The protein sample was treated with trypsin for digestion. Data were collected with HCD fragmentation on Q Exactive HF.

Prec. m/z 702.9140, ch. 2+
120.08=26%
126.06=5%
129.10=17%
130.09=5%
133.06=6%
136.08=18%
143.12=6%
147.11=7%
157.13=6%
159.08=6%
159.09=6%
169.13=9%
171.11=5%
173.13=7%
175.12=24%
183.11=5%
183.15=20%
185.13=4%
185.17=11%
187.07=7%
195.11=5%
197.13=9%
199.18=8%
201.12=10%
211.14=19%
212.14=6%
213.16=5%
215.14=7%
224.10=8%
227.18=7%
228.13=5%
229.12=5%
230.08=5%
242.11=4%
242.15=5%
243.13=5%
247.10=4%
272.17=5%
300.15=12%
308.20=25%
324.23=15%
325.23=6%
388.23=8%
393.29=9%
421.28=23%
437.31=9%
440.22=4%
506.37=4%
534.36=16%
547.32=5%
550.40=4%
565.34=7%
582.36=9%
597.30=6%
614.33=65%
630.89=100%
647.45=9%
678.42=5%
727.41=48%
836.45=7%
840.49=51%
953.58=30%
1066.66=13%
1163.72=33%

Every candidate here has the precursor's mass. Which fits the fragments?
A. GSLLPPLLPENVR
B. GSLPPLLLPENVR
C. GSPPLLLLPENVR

Chosen: C (GSPPLLLLPENVR).

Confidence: 99%
Assigned peaks: y1 = 175.12 | int(PL-CO) = 183.15 | int(PP) = 195.11 | int(LL-CO) = 199.18 | int(PL) = 211.14 | b3-H2O = 224.10 | int(LL) = 227.18 | b3 = 242.11 | int(PPL) = 308.20 | int(PLL) = 324.23 | y3 = 388.23 | int(PPLL) = 421.28 | int(PLLL) = 437.31 | int(PENV) = 440.22 | int(PPLLL) = 534.36 | b6-H2O = 547.32 | int(PLLLL) = 550.40 | b6 = 565.34 | y10++ = 582.36 | y5-NH3 = 597.30 | y5 = 614.33 | y11++ = 630.89 | int(PPLLLL) = 647.45 | b7 = 678.42 | y6 = 727.41 | y7 = 840.49 | y8 = 953.58 | y9 = 1066.66 | y10 = 1163.72